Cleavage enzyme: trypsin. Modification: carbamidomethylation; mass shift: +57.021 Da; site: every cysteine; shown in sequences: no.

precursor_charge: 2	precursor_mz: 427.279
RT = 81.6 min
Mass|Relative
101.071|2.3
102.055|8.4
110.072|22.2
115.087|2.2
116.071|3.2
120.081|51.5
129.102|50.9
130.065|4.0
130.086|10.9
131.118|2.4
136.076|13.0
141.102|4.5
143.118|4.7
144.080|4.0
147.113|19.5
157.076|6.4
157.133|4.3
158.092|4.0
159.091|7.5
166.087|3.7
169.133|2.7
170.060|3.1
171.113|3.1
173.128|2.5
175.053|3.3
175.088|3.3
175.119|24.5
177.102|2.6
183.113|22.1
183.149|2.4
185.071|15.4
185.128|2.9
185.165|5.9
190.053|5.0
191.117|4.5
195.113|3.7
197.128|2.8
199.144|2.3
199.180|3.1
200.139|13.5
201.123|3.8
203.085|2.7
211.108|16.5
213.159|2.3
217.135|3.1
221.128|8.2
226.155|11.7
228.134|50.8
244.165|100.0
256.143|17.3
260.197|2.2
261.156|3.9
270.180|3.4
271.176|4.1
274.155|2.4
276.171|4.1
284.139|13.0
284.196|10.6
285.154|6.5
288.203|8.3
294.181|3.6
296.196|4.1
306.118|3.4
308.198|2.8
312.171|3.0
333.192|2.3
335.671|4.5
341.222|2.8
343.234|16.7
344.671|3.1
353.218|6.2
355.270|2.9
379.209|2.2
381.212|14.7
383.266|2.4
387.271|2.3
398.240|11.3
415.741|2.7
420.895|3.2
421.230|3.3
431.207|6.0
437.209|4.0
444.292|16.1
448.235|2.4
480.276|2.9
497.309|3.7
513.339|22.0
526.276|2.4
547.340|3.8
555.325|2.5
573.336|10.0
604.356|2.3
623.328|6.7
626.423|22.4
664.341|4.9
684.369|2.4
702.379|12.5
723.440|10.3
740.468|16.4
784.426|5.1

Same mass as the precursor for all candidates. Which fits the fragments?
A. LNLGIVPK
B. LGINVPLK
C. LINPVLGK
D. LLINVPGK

A, namely LNLGIVPK. Matching b and y ions: 9 for A, 7 for B, 4 for C and 2 for D.

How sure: 99%
Interpreted peaks: 244.165 (y2) | 129.102 (y1-H2O) | 228.134 (b2) | 626.423 (y6) | 513.339 (y5) | 147.113 (y1) | 343.234 (y3) | 211.108 (b2-NH3) | 740.468 (y7) | 381.212 (b4-NH3) | 200.139 (a2) | 226.155 (y2-H2O) | 398.240 (b4) | 130.086 (y1-NH3) | 284.196 (internal-LGI) | 723.440 (y7-NH3) | 285.154 (internal-NLG) | 270.180 (internal-GIV) | 341.222 (b3) | 383.266 (internal-LGIV)